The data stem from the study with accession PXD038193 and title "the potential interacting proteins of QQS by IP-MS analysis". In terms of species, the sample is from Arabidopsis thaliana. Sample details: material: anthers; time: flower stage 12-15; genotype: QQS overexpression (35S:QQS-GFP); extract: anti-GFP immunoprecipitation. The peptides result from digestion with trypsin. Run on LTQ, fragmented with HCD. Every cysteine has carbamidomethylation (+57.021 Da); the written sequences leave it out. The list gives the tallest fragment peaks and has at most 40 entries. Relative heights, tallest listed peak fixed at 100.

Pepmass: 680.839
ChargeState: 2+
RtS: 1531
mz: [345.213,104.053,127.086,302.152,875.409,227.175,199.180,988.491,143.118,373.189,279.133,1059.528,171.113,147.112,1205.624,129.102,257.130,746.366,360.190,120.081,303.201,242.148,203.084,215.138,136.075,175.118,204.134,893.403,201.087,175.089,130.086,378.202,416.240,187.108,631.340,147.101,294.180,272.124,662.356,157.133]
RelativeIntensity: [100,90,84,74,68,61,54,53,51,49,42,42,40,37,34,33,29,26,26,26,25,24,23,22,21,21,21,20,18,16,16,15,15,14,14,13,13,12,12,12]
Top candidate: GLMAIEDNTAPTK [90%]
Modified residues: none
Elemental formula: C57H97N15O21S
Monoisotopic mass: 1359.6704 Da
Residues the ladder does not order: G1-L2, N8-A10, P11-T12
Assignments: 147.112 [y1], 345.213 [y3], 631.340 [y6], 746.366 [y7], 875.409 [y8], 988.491 [y9], 1059.528 [y10], 171.113 [b2], 302.152 [b3], 373.189 [b4], 129.102 [y1-H2O], 130.086 [y1-NH3], 143.118 [a2], 175.089 [internal-MA-CO], 203.084 [internal-MA], 104.053 [imm(M)]